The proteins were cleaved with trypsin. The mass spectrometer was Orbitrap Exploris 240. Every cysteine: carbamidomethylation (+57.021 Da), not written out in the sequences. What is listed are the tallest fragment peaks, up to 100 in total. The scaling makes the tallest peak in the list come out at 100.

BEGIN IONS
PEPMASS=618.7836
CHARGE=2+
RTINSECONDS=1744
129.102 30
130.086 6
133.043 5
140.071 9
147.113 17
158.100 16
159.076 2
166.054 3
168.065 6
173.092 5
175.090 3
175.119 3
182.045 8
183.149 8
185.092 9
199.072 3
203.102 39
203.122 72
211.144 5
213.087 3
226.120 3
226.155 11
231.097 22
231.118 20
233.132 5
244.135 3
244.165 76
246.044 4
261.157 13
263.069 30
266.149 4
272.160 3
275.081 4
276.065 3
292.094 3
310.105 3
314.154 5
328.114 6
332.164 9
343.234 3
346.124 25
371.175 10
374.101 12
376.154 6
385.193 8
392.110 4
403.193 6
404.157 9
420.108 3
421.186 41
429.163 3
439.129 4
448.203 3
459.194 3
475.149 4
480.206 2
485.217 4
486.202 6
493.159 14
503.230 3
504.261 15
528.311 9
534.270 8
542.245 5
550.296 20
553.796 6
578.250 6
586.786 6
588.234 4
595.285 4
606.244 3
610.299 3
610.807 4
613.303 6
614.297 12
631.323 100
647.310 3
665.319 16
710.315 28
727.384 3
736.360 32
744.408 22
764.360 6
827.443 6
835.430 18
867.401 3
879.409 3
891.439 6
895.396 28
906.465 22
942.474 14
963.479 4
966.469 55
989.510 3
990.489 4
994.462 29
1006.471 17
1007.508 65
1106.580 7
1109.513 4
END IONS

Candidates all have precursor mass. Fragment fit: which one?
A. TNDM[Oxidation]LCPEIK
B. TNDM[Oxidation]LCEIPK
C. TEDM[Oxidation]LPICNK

C

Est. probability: 99%
Fragment assignments: 129.10 (y1-H2O) | 130.09 (y1-NH3) | 133.04 (Imm-C(cam)) | 147.11 (y1) | 203.10 (a2) | 213.09 (b2-H2O) | 231.10 (b2) | 261.16 (y2) | 328.11 (b3-H2O) | 346.12 (b3) | 371.18 (int. PIC) | 374.10 (int. EDM[Oxidation]-H2O) | 376.15 (int. DM[Oxidation]L) | 392.11 (int. EDM[Oxidation]) | 404.16 (y3-NH3) | 421.19 (y3) | 429.16 (b4-CH4SO) | 475.15 (b4-H2O) | 485.22 (int. PICN) | 493.16 (b4) | 534.27 (y4) | 542.25 (b5-CH4SO) | 578.25 (a5) | 586.79 (p-CH4SO^2+) | 588.23 (b5-H2O) | 606.24 (b5) | 614.30 (y5-NH3) | 631.32 (y5) | 727.38 (y6-NH3) | 744.41 (y6) | 827.44 (y7-CH4SO) | 891.44 (y7) | 942.47 (y8-CH4SO) | 1006.47 (y8)